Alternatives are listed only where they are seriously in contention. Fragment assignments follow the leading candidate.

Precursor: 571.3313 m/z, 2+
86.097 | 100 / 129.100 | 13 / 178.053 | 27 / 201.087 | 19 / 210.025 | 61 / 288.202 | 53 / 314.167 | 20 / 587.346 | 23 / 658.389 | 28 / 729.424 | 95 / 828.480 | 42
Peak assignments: {"y2": 288.202, "y5": 587.346, "y6": 658.389, "y7": 729.424, "y8": 828.480, "b2": 201.087, "b3": 314.167, "L/I immonium": 86.097}
Suggested sequence: EALVAAALDLR
Posterior probability: 99%
Mods: none | Elemental formula: C50H88N14O16 | Theoretical neutral mass: 1140.6503 Da | Error: -1.9 ppm | Matched intensity: 79% | From protein: Lipopolysaccharide biosynthesis protein RfbH (RAM_03260, A0A9R0U623) | Neutral mass: 1140.648 Da

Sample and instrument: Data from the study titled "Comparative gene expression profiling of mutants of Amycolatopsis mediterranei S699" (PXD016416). The sample is from Amycolatopsis mediterranei S699. Sample details: material: cells. Digested with trypsin. Acquisition was done on Q Exactive.